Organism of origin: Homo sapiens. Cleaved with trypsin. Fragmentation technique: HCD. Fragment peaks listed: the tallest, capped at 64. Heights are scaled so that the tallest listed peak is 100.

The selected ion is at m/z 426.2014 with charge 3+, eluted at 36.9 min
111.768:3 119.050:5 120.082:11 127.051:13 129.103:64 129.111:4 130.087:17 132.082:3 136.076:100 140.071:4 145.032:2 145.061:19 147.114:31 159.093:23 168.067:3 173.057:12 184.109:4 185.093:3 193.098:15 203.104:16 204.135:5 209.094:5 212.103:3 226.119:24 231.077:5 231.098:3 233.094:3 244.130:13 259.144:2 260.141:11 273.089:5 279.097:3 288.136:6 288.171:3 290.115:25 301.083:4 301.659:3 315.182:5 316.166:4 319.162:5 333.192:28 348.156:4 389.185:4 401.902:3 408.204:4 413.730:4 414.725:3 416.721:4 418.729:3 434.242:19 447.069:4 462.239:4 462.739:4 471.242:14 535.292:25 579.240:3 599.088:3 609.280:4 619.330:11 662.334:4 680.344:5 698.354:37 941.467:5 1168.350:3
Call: DGYDKYTTWK - 0.99
Modified residues: none | Calculated mass: 1275.5772 Da | Cleavages seen: 8 of 9 | Species: Homo sapiens | Precursor neutral mass: 1275.582 Da | Residues the ladder does not order: D1-G2
Peak identities:
147.114  y1
333.192  y2
434.242  y3
535.292  y4
698.354  y5
413.730  y6 2+
941.467  y7
471.242  y7 2+
173.057  b2
579.240  b5
129.103  y1-H2O
130.087  y1-NH3
315.182  y2-H2O
316.166  y2-NH3
259.144  y4-H2O 2+
680.344  y5-H2O
462.239  y7-H2O 2+
145.061  a2
185.093  TT-H2O internal
203.104  TT internal
244.130  DK internal
260.141  TW-CO internal
279.097  YD internal
288.136  TW internal
389.185  TTW internal
136.076  immonium Y
159.093  immonium W